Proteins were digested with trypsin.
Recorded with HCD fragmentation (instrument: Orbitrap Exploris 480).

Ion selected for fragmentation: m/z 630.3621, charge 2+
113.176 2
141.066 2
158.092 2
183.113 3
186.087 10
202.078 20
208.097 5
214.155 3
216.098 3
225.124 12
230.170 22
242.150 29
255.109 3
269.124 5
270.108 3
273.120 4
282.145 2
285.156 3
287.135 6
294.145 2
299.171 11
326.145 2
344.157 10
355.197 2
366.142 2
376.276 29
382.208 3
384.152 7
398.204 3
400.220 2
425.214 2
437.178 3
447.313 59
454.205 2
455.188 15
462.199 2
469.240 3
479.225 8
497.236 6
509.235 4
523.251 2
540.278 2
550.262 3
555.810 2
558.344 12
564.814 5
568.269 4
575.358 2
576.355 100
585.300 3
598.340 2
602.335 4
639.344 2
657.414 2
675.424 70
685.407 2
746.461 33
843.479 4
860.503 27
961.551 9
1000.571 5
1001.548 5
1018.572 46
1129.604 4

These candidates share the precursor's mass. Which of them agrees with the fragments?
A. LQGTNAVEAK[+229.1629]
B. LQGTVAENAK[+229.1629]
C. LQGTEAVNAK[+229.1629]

A.

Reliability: 99%
Fragment matches:
158.09	internal QG-CO
186.09	internal QG
214.16	a2
216.10	internal TN
225.12	b2-NH3
230.17	whole tag
242.15	b2
255.11	internal GTN-H2O
269.12	internal QGT-H2O
273.12	internal GTN
282.15	b3-NH3
285.16	internal NAV
287.14	internal QGT
299.17	b3
344.16	internal GTNA
376.28	y1
382.21	b4-H2O
400.22	b4
447.31	y2
497.24	b5-NH3
558.34	y3-H2O
564.81	y9-H2O^2+
568.27	b6-NH3
576.36	y3
585.30	b6
657.41	y4-H2O
675.42	y4
746.46	y5
843.48	y6-NH3
860.50	y6
961.55	y7
1000.57	y8-H2O
1001.55	y8-NH3
1018.57	y8
1129.60	y9-NH3